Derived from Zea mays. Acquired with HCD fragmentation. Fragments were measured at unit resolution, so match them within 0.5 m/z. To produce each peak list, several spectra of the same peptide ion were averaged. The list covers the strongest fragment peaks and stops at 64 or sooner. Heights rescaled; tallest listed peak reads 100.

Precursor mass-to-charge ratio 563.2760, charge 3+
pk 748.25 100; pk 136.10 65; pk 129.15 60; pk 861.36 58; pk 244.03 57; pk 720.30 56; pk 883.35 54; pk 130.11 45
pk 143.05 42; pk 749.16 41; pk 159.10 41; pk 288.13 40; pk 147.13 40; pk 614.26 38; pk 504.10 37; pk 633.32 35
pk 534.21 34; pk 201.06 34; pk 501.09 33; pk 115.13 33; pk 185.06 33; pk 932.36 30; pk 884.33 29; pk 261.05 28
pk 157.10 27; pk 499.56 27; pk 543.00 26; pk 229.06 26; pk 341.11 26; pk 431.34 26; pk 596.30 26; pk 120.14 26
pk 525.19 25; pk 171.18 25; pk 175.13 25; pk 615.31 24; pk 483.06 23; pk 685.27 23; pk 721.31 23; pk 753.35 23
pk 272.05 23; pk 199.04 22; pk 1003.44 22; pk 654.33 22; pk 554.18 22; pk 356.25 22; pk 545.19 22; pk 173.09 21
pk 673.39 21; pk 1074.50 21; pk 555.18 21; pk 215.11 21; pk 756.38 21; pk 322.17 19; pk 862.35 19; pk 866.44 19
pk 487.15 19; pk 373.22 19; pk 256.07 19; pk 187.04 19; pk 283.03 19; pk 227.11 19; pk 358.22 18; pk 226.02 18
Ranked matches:
- AASAEALAAALDENQDK (almost certain)
Mods: none
Formula: C69H114N20O29
Explained intensity: 38%
Bond coverage: 10 of 16
Order not shown by the fragments: S3-A6, N14-D16
Explained peaks:
pk 748.25 100 (y6); pk 136.10 65 (unassigned); pk 129.15 60 (y1-18); pk 861.36 58 (y7); pk 244.03 57 (unassigned); pk 720.30 56 (unassigned); pk 883.35 54 (unassigned); pk 130.11 45 (unassigned)
pk 143.05 42 (b2); pk 749.16 41 (y6 iso1); pk 159.10 41 (unassigned); pk 288.13 40 (unassigned); pk 147.13 40 (y1); pk 614.26 38 (b7); pk 504.10 37 (y4); pk 633.32 35 (y5)
pk 534.21 34 (unassigned); pk 201.06 34 (unassigned); pk 501.09 33 (b6); pk 115.13 33 (a2); pk 185.06 33 (unassigned); pk 932.36 30 (y8); pk 884.33 29 (unassigned); pk 261.05 28 (unassigned)
pk 157.10 27 (unassigned); pk 499.56 27 (unassigned); pk 543.00 26 (unassigned); pk 229.06 26 (unassigned); pk 341.11 26 (unassigned); pk 431.34 26 (y7^2); pk 596.30 26 (b7-18); pk 120.14 26 (unassigned)
pk 525.19 25 (unassigned); pk 171.18 25 (unassigned); pk 175.13 25 (unassigned); pk 615.31 24 (unassigned); pk 483.06 23 (unassigned); pk 685.27 23 (b8); pk 721.31 23 (unassigned); pk 753.35 23 (unassigned)
pk 272.05 23 (unassigned); pk 199.04 22 (unassigned); pk 1003.44 22 (y9); pk 654.33 22 (unassigned); pk 554.18 22 (unassigned); pk 356.25 22 (unassigned); pk 545.19 22 (unassigned); pk 173.09 21 (unassigned)
pk 673.39 21 (unassigned); pk 1074.50 21 (y10); pk 555.18 21 (unassigned); pk 215.11 21 (unassigned); pk 756.38 21 (b9); pk 322.17 19 (unassigned); pk 862.35 19 (y7 iso1); pk 866.44 19 (unassigned)
pk 487.15 19 (y4-17); pk 373.22 19 (unassigned); pk 256.07 19 (unassigned); pk 187.04 19 (unassigned); pk 283.03 19 (b4-18); pk 227.11 19 (unassigned); pk 358.22 18 (unassigned); pk 226.02 18 (unassigned)